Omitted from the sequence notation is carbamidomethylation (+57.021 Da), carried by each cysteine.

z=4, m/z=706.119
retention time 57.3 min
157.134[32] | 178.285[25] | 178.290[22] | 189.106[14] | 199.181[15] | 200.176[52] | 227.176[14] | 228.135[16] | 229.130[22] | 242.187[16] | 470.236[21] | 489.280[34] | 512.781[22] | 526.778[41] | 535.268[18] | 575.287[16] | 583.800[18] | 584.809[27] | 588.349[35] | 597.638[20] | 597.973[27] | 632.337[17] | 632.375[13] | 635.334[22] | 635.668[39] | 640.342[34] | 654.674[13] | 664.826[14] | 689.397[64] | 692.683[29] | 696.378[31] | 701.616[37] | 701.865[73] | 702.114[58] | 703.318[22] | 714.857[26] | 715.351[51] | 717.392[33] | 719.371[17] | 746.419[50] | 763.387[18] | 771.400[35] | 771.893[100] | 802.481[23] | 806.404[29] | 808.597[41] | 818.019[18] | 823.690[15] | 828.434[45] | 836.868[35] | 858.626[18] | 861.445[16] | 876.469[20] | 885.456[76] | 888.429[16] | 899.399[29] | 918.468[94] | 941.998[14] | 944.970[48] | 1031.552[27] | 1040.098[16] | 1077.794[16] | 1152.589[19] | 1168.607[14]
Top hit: M[Oxidation]LNKPVEELN[Ammonia-loss]IITCHLGNGGSVSAIR, unlikely, 35%
Neutral mass: 2820.447 Da
Matched peaks:
470.236	b8-H2O++
526.778	b9-H2O++
575.287	b10-H2O++
597.973	b15+++
632.375	y6
635.668	b16+++
654.674	b17+++
689.397	y7
692.683	b18+++
701.616	precursor-H2O++++
701.865	precursor-NH3++++
702.114	precursor-NH3++++ M+1
714.857	y14++
746.419	y8
771.400	y15++
828.434	b7

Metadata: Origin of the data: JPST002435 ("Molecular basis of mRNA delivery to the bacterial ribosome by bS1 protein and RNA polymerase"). The sample material stems from Escherichia coli. Experimental condition: fraction: peptide SEC fraction 7. Peptides were produced with trypsin as the protease. Precursors were fragmented using HCD; instrument: Orbitrap Fusion Lumos.